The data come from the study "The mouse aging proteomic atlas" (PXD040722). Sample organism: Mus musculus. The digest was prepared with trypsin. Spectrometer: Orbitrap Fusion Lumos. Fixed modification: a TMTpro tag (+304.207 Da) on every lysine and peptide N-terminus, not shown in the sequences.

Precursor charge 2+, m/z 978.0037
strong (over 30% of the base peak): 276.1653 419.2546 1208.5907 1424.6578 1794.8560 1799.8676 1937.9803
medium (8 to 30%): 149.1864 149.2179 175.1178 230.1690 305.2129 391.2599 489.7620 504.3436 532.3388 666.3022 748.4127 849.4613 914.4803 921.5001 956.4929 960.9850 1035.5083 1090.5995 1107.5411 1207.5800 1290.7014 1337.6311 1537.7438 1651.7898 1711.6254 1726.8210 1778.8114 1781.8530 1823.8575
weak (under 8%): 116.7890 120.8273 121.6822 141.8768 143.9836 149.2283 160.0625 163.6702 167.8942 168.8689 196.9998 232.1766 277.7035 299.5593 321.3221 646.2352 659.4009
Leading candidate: NLSETAGLQASSSETR
Confidence: secure, 99%
Monoisotopic mass: 1953.9928 Da; Share of listed intensity explained: 27%; Backbone bonds with an ion: 9 of 15; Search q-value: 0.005; Source protein: ATP synthase subunit C lysine N-methyltransferase (Atpsckmt, Q9D1Z3); Residues the ladder does not order: S3-E4, G7-L8, Q9-A10, S11-E14
Matched peaks: y1 175.1178, y2 276.1653, y6 666.3022, y10 1035.5083, y12 1207.5800, b1 419.2546, b2 532.3388, b4 748.4127, b5 849.4613, b8 1090.5995, a1 391.2599, a2 504.3436, tag ion 305.2129